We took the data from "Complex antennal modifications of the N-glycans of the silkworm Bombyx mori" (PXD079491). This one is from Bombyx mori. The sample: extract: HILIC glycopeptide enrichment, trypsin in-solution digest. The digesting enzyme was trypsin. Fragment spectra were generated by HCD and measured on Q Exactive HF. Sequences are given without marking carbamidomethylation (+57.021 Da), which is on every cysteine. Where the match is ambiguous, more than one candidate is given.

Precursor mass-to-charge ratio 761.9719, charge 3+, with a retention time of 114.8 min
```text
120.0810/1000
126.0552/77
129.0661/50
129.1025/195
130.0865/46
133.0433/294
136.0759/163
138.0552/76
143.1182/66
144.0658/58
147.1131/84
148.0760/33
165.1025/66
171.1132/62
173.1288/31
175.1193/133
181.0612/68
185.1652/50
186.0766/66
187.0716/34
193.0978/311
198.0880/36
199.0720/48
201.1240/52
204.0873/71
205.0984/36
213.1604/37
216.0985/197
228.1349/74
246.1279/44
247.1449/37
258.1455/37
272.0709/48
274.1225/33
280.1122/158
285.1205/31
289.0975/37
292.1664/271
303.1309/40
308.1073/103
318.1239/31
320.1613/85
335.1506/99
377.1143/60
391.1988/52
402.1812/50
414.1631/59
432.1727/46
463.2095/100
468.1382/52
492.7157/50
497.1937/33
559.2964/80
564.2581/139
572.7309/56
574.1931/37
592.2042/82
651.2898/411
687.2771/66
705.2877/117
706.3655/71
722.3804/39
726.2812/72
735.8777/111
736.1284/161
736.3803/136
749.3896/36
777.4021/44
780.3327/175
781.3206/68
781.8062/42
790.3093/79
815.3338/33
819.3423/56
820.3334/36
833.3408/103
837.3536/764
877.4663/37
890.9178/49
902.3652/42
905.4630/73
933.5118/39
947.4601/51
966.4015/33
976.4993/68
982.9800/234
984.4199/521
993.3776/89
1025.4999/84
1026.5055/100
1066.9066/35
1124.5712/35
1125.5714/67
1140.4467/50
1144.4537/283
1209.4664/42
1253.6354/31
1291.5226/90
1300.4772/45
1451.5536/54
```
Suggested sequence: SQSECIQCFCFGESTQCR (99%)
Chemical formula: C90H138N28O34S4; Theoretical neutral mass: 2282.8813 Da; Precursor error: +5.5 ppm; Backbone bonds with an ion: 16 of 17; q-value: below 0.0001
Fragment matches: 120.0810 [Imm-F]; 837.3536 [y7]; 984.4199 [y8]; 651.2898 [y5]; 133.0433 [Imm-C(cam)]; 1144.4537 [y9]; 216.0985 [b2]; 780.3327 [y6]; 280.1122 [CF-28 internal]; 564.2581 [y4]; 175.1193 [y1]; 705.2877 [b6]; 833.3408 [b7]; 308.1073 [CF internal]; 463.2095 [y3]; 335.1506 [y2]; 1291.5226 [y10]; 993.3776 [b8]; 592.2042 [b5]; 790.3093 [y12(2+)]; 726.2812 [y11(2+)]; 687.2771 [b6-18]; 377.1143 [SEC internal]; 414.1631 [b4-18]; 819.3423 [y7-18]; 572.7309 [y9(2+)]; 1451.5536 [y11]; 468.1382 [CFC internal]; 1140.4467 [b9]; 492.7157 [y8(2+)]; 402.1812 [CIQ internal]; 199.0720 [b2-17]; 432.1727 [b4]; 1300.4772 [b10]; 303.1309 [b3]; 289.0975 [QC internal]; 574.1931 [b5-18]; 205.0984 [FG internal]; 820.3334 [y7-17]; 198.0880 [b2-18]; 187.0716 [GE internal]; 815.3338 [b7-18]; 274.1225 [y4-17(2+)]; 318.1239 [y2-17]; 285.1205 [b3-18]